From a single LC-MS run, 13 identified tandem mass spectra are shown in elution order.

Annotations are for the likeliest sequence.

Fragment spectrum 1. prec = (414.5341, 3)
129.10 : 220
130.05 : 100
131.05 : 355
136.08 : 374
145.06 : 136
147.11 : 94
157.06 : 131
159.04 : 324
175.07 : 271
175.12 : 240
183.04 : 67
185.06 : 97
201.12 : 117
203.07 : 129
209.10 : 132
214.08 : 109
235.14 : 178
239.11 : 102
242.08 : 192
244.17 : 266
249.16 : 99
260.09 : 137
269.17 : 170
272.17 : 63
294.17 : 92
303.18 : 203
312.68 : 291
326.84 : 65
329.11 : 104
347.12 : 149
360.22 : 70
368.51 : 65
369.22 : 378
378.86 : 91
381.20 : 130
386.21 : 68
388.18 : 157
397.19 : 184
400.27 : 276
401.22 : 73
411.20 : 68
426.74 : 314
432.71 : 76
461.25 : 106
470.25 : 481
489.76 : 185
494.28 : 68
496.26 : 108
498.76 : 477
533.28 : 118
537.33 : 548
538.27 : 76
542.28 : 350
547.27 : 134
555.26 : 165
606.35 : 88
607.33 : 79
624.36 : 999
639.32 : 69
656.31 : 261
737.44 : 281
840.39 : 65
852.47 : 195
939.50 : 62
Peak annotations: 147.11 y1 +K | 244.17 y2 +P | 400.27 y3 +R | 537.33 y4 +H | 269.17 y4++ | 624.36 y5 +S | 312.68 y5++ | 737.44 y6 +L | 369.22 y6++ | 852.47 y7 +D | 426.74 y7++ | 939.50 y8 +S | 470.25 y8++ | 498.76 y9++ +G | 542.28 y10++ +S | 159.04 b1 +[+43.0058]-D | 129.10 y1-H2O | 606.35 y5-H2O | 607.33 y5-NH3 | 360.22 y6-H2O++ | 461.25 y8-H2O++ | 489.76 y9-H2O++ | 533.28 y10-H2O++ | 131.05 a1 | 145.06 SG internal | 175.07 SD-CO internal | 185.06 SD-H2O internal | 201.12 LS internal | 203.07 SD internal | 242.08 GSD-H2O internal | 260.09 GSD internal | 294.17 HR internal | 347.12 SGSD internal | 381.20 SHR internal | 494.28 LSHR internal
Sequence: [+43.0058]-DSGSDLSHRPK
Match confidence: almost certain, 99%

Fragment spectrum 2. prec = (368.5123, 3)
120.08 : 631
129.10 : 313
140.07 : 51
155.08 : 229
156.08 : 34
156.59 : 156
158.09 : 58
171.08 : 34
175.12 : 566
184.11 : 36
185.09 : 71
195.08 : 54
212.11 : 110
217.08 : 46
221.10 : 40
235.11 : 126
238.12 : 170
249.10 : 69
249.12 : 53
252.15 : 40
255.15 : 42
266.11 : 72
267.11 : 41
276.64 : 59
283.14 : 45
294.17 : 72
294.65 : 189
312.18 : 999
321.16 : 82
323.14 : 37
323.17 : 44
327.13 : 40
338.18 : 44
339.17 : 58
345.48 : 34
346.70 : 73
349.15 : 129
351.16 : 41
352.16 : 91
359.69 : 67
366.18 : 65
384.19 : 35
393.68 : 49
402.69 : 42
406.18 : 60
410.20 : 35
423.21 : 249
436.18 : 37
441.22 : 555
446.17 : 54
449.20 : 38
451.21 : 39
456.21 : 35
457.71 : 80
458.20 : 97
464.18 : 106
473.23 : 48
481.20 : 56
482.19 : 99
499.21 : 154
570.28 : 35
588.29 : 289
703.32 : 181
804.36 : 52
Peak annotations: 175.12 y1 +R | 312.18 y2 +H | 156.59 y2++ | 441.22 y3 +E | 588.29 y4 +F | 294.65 y4++ | 703.32 y5 +D | 352.16 y5++ | 235.11 y5+++ | 804.36 y6 +T | 402.69 y6++ | 158.09 y1-NH3 | 294.17 y2-H2O | 423.21 y3-H2O | 212.11 y3-H2O++ | 570.28 y4-H2O | 393.68 y6-H2O++ | 457.71 y7-H2O++ | 458.20 y7-NH3++ | 283.14 b2-NH3 | 384.19 b3-NH3 | 499.21 b4-NH3 | 456.21 b7-H2O++ | 217.08 TD internal | 249.10 EH-H2O internal | 267.11 EH internal | 120.08 imm. F
Sequence: [+43.0058]-KQTDFEHR
Match confidence: almost certain, 99%

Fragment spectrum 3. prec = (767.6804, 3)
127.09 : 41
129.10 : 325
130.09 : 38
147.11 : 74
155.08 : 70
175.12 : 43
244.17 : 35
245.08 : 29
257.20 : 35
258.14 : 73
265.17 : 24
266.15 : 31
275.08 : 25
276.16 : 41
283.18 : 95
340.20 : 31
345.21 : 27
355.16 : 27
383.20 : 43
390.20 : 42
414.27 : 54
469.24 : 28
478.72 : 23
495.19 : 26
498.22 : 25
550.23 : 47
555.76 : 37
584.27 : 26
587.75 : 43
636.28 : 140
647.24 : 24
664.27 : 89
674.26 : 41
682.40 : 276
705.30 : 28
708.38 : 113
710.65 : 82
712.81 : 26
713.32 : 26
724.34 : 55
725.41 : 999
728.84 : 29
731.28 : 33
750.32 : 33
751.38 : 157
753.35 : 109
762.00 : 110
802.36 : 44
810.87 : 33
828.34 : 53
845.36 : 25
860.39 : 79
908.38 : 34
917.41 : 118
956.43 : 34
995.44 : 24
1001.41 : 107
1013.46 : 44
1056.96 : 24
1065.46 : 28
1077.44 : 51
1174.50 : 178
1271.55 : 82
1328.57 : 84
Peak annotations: 147.11 y1 +K | 276.16 y2 +E | 390.20 y3 +N | 550.23 y4 +C[+57.0215] | 664.27 y5 +N | 860.39 y7 +PV | 917.41 y8 +G | 1077.44 y9 +C[+57.0215] | 1174.50 y10 +P | 587.75 y10++ | 1271.55 y11 +P | 636.28 y11++ | 1328.57 y12 +G | 728.84 y13++ +K | 908.38 y16++ +DED | 1001.41 y18++ +GE | 1065.46 y19++ +K | 710.65 y19+++ | 845.36 b7 | 129.10 y1-H2O | 130.09 y1-NH3 | 258.14 y2-H2O | 647.24 y5-NH3 | 283.18 b2-NH3 | 340.20 b3-NH3 | 469.24 b4-NH3 | 584.27 b5-NH3 | 828.34 b7-NH3 | 478.72 b8-NH3++ | 555.76 b10-NH3++ | 712.81 b13-NH3++ | 810.87 b15-NH3++ | 762.00 precursor-NH3+++ | 127.09 GP-CO internal | 155.08 GP internal | 245.08 ED internal | 275.08 NC[+57.0215] internal
Sequence: [+43.0058]-KKGEDEDKGPPC[+57.0215]GPVNC[+57.0215]NEK
Match confidence: almost certain, 99%

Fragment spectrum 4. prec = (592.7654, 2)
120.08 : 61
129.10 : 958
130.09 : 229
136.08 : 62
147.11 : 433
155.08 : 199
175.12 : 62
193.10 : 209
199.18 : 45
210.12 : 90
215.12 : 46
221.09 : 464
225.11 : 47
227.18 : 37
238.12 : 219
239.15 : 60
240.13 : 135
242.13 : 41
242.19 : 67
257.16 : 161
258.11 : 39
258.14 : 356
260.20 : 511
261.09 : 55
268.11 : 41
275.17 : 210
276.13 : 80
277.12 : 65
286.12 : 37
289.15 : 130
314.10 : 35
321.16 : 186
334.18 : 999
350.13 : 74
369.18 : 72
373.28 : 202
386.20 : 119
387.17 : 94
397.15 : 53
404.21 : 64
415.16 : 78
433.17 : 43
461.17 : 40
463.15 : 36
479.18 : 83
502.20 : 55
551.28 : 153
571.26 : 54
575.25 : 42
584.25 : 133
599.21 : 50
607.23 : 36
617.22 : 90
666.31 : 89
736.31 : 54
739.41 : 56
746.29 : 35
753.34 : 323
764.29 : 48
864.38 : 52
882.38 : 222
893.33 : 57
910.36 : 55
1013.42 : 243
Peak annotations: 147.11 y1 +K | 275.17 y2 +Q | 404.21 y3 +E | 551.28 y4 +F | 666.31 y5 +D | 753.34 y6 +S | 882.38 y7 +E | 1013.42 y8 +M | 910.36 b7 | 129.10 y1-H2O | 130.09 y1-NH3 | 257.16 y2-H2O | 258.14 y2-NH3 | 386.20 y3-H2O | 736.31 y6-NH3 | 864.38 y7-H2O | 286.12 b2-NH3 | 415.16 b3-NH3 | 502.20 b4-NH3 | 617.22 b5-NH3 | 764.29 b6-NH3 | 893.33 b7-NH3 | 584.25 precursor-NH3++ | 350.13 SDF internal | 463.15 MESD internal | 479.18 ESDF internal | 120.08 imm. F
Sequence: [+43.0058]-KMESDFEQK
Match confidence: almost certain, 99%

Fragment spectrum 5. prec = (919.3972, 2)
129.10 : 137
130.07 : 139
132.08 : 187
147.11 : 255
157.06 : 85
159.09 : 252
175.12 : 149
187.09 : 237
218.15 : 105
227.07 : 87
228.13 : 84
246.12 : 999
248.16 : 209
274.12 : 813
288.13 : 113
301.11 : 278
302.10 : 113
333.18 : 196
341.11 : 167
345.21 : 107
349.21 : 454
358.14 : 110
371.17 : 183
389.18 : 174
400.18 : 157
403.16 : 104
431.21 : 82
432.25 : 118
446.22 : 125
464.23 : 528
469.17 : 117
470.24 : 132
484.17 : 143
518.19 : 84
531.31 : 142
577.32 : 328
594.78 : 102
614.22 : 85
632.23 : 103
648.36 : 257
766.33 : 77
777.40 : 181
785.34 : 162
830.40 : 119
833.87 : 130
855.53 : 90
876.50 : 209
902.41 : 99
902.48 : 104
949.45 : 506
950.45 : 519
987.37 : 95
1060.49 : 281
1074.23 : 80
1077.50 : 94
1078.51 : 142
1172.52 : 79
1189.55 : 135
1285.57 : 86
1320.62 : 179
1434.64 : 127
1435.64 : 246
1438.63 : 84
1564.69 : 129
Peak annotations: 147.11 y1 +K | 248.16 y2 +T | 349.21 y3 +T | 464.23 y4 +D | 577.32 y5 +L | 648.36 y6 +A | 777.40 y7 +E | 949.45 y9 +GD | 1077.50 y10 +Q | 1434.64 y13 +DNQ | 274.12 b2 +SW | 403.16 b3 +E | 518.19 b4 +D | 632.23 b5 +N | 129.10 y1-H2O | 446.22 y4-H2O | 1060.49 y10-NH3 | 594.78 y11-NH3++ | 614.22 b5-H2O | 246.12 a2 | 301.11 QGD internal | 302.10 GDE internal | 358.14 DNQ internal | 431.21 LDTT internal | 159.09 imm. W | 950.45 y9 isotope | 1078.51 y10 isotope | 1435.64 y13 isotope
Sequence: SWEDNQQGDEALDTTK via the M+1 peak
Match confidence: highly likely, 90%

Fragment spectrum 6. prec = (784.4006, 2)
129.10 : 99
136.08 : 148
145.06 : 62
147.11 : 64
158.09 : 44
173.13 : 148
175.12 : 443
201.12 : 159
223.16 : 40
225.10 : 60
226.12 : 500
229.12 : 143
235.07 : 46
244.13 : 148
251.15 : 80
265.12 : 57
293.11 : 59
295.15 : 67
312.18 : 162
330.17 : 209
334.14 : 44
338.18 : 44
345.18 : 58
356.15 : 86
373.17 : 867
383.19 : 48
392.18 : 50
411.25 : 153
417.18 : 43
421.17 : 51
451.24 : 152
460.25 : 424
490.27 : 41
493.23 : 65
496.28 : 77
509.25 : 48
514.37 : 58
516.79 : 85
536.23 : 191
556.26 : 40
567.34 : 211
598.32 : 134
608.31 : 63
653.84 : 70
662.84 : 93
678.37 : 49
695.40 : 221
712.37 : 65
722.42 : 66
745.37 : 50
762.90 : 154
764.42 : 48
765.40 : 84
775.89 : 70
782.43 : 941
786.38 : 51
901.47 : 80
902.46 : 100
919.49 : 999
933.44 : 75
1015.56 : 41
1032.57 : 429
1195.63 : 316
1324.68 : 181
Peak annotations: 175.12 y1 +R | 312.18 y2 +H | 411.25 y3 +V | 567.34 y5 +GV | 695.40 y6 +Q | 782.43 y7 +S | 919.49 y8 +H | 460.25 y8++ | 1032.57 y9 +L | 516.79 y9++ | 1195.63 y10 +Y | 598.32 y10++ | 1324.68 y11 +E | 662.84 y11++ | 712.37 y12++ +V | 145.06 b1 +[+43.0058]-T | 244.13 b2 +V | 373.17 b3 +E | 536.23 b4 +Y | 786.38 b6 +LH | 158.09 y1-NH3 | 295.15 y2-NH3 | 678.37 y6-NH3 | 764.42 y7-H2O | 765.40 y7-NH3 | 901.47 y8-H2O | 902.46 y8-NH3 | 451.24 y8-H2O++ | 653.84 y11-H2O++ | 226.12 b2-H2O | 345.18 a3 | 775.89 precursor-NH3++ | 201.12 VE-CO internal | 223.16 LH-CO internal | 225.10 HS internal | 229.12 VE internal | 251.15 LH internal | 265.12 EY-CO internal | 293.11 EY internal | 338.18 LHS internal | 392.18 VEY internal | 136.08 imm. Y
Sequence: [+43.0058]-TVEYLHSQGVVHR
Match confidence: almost certain, 99%

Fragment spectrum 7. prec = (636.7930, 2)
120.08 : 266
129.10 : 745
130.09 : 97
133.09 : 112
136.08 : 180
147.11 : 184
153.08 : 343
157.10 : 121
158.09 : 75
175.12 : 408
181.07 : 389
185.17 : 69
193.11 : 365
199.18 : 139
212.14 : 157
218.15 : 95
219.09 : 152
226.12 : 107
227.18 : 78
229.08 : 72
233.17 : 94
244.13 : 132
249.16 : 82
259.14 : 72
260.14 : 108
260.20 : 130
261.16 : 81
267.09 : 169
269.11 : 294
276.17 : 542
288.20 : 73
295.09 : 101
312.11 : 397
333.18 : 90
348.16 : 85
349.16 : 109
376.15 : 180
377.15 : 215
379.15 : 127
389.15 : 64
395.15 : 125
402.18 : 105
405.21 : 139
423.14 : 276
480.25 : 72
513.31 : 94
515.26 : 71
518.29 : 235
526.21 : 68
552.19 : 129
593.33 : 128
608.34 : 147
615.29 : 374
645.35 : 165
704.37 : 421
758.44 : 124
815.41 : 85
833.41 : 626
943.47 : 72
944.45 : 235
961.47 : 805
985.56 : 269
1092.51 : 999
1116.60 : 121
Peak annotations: 175.12 y1 +R | 276.17 y2 +T | 405.21 y3 +E | 518.29 y4 +L | 704.37 y5 +W | 833.41 y6 +E | 961.47 y7 +Q | 1092.51 y8 +M | 181.07 b1 +[+43.0058]-H | 312.11 b2 +M | 158.09 y1-NH3 | 259.14 y2-NH3 | 815.41 y6-H2O | 943.47 y7-H2O | 944.45 y7-NH3 | 423.14 b3-NH3 | 552.19 b4-NH3 | 153.08 a1 | 389.15 MQE internal
Sequence: [+43.0058]-HMQEWLETR
Match confidence: almost certain, 99%

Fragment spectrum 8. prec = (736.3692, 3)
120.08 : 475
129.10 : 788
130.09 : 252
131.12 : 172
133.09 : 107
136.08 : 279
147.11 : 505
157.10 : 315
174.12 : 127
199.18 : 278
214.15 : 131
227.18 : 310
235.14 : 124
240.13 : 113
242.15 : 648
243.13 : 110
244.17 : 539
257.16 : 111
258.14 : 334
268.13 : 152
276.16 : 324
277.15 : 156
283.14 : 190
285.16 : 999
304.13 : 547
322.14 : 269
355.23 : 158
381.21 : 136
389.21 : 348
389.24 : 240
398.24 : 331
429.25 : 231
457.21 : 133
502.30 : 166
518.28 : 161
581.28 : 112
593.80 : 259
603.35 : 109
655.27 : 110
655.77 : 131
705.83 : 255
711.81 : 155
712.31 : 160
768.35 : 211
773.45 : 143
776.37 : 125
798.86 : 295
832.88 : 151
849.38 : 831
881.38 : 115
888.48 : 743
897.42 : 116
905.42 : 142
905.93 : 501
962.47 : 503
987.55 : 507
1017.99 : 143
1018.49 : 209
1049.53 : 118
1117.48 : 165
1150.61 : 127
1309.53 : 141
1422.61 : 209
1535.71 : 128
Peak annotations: 147.11 y1 +K | 276.16 y2 +E | 389.24 y3 +L | 518.28 y4 +E | 776.37 y6 +EE | 1117.48 y9 +PED | 705.83 y11++ +HR | 798.86 y13++ +GE | 849.38 y14++ +T | 905.93 y15++ +L | 962.47 y16++ +L | 129.10 y1-H2O | 130.09 y1-NH3 | 258.14 y2-H2O | 897.42 y15-NH3++ | 1017.99 y17-NH3++ | 355.23 QLL internal | 1018.49 y17-NH3++ isotope
Sequence: [+42.0106]-LQLLTGEHRPEDEEELEK
Match confidence: almost certain, 99%

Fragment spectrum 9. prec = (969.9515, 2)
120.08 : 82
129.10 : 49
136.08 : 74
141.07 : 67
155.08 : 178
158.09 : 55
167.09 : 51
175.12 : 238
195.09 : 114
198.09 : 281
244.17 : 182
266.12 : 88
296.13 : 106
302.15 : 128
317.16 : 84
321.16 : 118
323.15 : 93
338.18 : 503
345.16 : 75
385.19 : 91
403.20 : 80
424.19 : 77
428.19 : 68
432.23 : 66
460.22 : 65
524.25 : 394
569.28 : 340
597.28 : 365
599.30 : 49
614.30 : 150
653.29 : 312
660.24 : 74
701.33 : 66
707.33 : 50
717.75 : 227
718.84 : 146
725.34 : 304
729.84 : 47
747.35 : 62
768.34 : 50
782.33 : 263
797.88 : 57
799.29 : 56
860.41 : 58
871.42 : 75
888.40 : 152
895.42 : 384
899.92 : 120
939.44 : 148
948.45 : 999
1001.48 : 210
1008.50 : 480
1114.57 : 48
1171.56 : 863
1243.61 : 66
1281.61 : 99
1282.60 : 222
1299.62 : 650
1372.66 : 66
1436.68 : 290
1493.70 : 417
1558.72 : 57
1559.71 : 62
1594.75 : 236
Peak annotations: 175.12 y1 +R | 338.18 y2 +Y | 524.25 y4 +GE | 653.29 y5 +E | 782.33 y6 +E | 895.42 y7 +L | 1008.50 y8 +L | 1171.56 y9 +Y | 1299.62 y10 +Q | 1436.68 y11 +H | 718.84 y11++ | 1493.70 y12 +G | 747.35 y12++ | 1594.75 y13 +T | 797.88 y13++ | 871.42 y14++ +F | 899.92 y15++ +G | 141.07 b1 +[+43.0058]-P | 198.09 b2 +G | 345.16 b3 +F | 768.34 b7 | 158.09 y1-NH3 | 321.16 y2-NH3 | 1281.61 y10-H2O | 1282.60 y10-NH3 | 428.19 b4-H2O | 317.16 a3 | 167.09 GH-CO internal | 195.09 GH internal | 266.12 HQ internal | 296.13 TGH internal | 323.15 GHQ internal | 424.19 TGHQ internal | 120.08 imm. F | 136.08 imm. Y
Sequence: [+43.0058]-PGFTGHQYLLEEGEYR
Match confidence: almost certain, 99%

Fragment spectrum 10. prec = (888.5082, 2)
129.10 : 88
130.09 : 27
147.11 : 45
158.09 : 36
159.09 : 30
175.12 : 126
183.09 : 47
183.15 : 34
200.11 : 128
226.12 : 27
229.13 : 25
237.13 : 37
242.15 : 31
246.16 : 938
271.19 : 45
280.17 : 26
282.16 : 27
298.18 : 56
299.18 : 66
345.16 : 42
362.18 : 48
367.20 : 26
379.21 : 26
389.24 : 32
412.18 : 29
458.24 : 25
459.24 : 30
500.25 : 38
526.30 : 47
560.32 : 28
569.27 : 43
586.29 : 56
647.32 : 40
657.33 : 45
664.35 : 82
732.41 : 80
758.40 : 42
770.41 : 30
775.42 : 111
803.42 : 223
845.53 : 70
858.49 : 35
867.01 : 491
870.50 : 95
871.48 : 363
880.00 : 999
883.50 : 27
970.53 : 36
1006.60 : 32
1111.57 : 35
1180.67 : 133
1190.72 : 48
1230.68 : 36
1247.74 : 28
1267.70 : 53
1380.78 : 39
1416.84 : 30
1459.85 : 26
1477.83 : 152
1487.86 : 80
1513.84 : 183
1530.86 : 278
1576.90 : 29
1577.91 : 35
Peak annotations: 175.12 y1 +R | 246.16 y2 +A | 586.29 y6 | 657.33 y7 +A | 770.41 y8 +L | 883.50 y9 +L | 970.53 y10 +S | 1180.67 y12 +PL | 1267.70 y13 +S | 1380.78 y14 +L | 1477.83 y15 +P | 1576.90 y16 +V | 200.11 b1 +[+43.0058]-R | 299.18 b2 +V | 1006.60 b9 | 1190.72 b11 +LA | 1247.74 b12 +G | 1530.86 b15 +PAD | 158.09 y1-NH3 | 229.13 y2-NH3 | 569.27 y6-NH3 | 282.16 b2-NH3 | 379.21 b3-NH3 | 1513.84 b15-NH3 | 271.19 a2 | 880.00 precursor-NH3++ | 226.12 AGP internal | 242.15 LAG internal | 280.17 PLS-H2O internal | 298.18 PLS internal | 1577.91 y16 isotope
Sequence: [+43.0058]-RVPLSPLSLLAGPADAR
Match confidence: almost certain, 99%

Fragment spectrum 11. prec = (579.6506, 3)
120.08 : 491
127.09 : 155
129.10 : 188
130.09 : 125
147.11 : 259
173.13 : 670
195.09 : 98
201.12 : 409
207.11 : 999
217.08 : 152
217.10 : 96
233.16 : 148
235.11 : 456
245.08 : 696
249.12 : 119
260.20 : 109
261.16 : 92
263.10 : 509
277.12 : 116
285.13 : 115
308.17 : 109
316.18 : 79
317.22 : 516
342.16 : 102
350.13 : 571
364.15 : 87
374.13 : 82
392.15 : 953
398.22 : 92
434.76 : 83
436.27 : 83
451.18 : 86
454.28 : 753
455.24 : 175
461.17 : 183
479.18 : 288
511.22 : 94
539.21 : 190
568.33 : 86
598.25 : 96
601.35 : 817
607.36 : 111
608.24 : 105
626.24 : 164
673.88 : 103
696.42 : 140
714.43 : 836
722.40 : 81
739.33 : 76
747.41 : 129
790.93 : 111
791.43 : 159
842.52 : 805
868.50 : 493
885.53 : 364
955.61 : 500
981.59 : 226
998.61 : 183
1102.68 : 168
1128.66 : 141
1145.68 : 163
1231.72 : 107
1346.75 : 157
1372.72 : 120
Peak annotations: 147.11 y1 +K | 260.20 y2 +L | 317.22 y3 +G | 454.28 y4 +H | 601.35 y5 +F | 714.43 y6 +I | 842.52 y7 +K | 955.61 y8 +I | 1102.68 y9 +F | 1231.72 y10 +E | 1346.75 y11 +D | 673.88 y11++ | 747.41 y12++ +F | 790.93 y13++ +S | 130.09 y1-NH3 | 436.27 y4-H2O | 607.36 y10-H2O++ | 129.10 a1 | 308.17 HGL internal | 342.16 FHG internal | 350.13 SFD internal | 374.13 FDE-H2O internal | 392.15 FDE internal | 398.22 IFH internal | 455.24 IFHG internal | 479.18 SFDE internal | 539.21 FDEF internal | 120.08 imm. F | 791.43 y13++ isotope
Sequence: [+43.0058]-ISFDEFIKIFHGLK
Match confidence: almost certain, 99%

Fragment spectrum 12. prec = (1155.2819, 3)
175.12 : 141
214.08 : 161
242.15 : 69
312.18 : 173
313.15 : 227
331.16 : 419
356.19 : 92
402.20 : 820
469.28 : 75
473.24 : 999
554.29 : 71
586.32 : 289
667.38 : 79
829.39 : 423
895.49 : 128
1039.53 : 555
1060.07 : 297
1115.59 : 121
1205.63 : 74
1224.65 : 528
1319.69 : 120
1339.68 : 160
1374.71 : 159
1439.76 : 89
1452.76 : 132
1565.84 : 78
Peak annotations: 175.12 y1 +R | 312.18 y2 +H | 829.39 y6 | 1039.53 y8 +PL | 1224.65 y10 +GK | 1339.68 y11 +D | 1452.76 y12 +L | 1565.84 y13 +L | 1060.07 y19++ | 1205.63 y21++ +YQ | 1439.76 y25++ | 331.16 b3 +[+43.0058]-STV | 402.20 b4 +A | 473.24 b5 +A | 586.32 b6 +L | 895.49 y15-NH3++ | 1115.59 y20-NH3++ | 1374.71 y24-NH3++ | 214.08 b2-H2O | 313.15 b3-H2O | 242.15 LQ internal | 356.19 LQN internal | 469.28 LLQN internal | 554.29 PTGGQL internal
Sequence: [+43.0058]-STVAALLQNLYQPTGGQLLLDGKPLPQYEHR
Match confidence: highly likely, 90%

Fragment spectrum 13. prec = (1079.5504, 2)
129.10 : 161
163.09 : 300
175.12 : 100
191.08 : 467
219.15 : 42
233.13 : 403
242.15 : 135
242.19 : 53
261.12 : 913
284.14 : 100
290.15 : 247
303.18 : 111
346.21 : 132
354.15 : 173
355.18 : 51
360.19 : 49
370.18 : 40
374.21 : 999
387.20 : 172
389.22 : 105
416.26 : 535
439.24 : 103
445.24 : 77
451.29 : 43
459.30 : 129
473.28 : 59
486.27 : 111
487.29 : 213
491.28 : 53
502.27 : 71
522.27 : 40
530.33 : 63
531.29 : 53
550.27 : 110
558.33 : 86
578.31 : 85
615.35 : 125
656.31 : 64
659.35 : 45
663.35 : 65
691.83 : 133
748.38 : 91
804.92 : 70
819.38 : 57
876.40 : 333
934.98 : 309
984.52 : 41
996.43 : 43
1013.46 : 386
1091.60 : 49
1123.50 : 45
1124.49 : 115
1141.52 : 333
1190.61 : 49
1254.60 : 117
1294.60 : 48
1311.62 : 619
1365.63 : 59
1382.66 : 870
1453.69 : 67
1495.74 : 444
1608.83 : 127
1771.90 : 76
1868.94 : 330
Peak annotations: 175.12 y1 +R | 303.18 y3 +GA | 416.26 y4 +I | 531.29 y5 +D | 659.35 y6 +Q | 819.38 y7 +C[+57.0215] | 876.40 y8 +G | 1013.46 y9 +H | 1141.52 y10 +Q | 1254.60 y11 +I | 1311.62 y12 +G | 656.31 y12++ | 1382.66 y13 +A | 691.83 y13++ | 1495.74 y14 +I | 748.38 y14++ | 1608.83 y15 +L | 804.92 y15++ | 1771.90 y16 +Y | 1868.94 y17 +P | 934.98 y17++ | 984.52 y18++ +V | 191.08 b1 +[+43.0058]-F | 290.15 b2 +V | 387.20 b3 +P | 550.27 b4 +Y | 663.35 b5 +L | 996.43 y9-NH3 | 1123.50 y10-H2O | 1124.49 y10-NH3 | 1294.60 y12-NH3 | 1365.63 y13-NH3 | 163.09 a1 | 522.27 a4 | 233.13 PY-CO internal | 242.15 IQ internal | 261.12 PY internal | 360.19 VPY internal | 374.21 PYL internal | 473.28 VPYL internal | 487.29 PYLI internal | 558.33 PYLIA internal | 615.35 PYLIAG internal
Sequence: [+43.0058]-FVPYLIAGIQHGC[+57.0215]QDIGAR
Match confidence: almost certain, 99%

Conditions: Derived from Homo sapiens. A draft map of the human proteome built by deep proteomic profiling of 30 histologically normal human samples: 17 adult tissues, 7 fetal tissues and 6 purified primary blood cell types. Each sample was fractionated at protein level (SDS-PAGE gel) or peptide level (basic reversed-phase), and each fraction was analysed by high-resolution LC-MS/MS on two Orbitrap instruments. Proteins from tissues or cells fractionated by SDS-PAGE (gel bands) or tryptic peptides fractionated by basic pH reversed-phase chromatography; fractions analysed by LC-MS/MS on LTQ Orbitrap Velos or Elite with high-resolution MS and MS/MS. Sample details: clinical group: histologically normal; time: adult; material: CD4+ T cells; extract: basic reversed-phase peptide fractionation; method: basic reversed-phase fractionation, LTQ Orbitrap Elite; fraction: 03. Digestion enzyme: trypsin. Dissociation method: HCD.